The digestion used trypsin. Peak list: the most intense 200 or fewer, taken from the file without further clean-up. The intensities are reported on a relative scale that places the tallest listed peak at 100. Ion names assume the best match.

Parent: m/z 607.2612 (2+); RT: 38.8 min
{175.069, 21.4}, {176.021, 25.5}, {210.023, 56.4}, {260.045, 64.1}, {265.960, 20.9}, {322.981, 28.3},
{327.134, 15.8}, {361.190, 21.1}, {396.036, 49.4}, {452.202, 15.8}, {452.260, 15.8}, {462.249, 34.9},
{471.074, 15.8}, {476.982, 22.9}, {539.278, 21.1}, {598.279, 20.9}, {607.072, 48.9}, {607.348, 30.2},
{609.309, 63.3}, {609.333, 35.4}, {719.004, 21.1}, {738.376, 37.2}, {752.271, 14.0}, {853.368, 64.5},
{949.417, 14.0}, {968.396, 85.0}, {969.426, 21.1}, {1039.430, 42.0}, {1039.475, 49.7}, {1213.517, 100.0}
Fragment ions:
ion	m/z
y2 +WR	361.190
y3 +T	462.249
y4 +F	609.309
y6 +DE	853.368
y7 +D	968.396
y8 +A	1039.430
b2 +SS	175.069
b7	752.271
Top candidate: SSADDEFTWR
Match confidence: confident
Other candidates: none close
PTMs: none
Molecular formula: C52H72N14O20
Mass error: +2.6 ppm
Intensity explained: 32%
Bonds covered: 6 of 9
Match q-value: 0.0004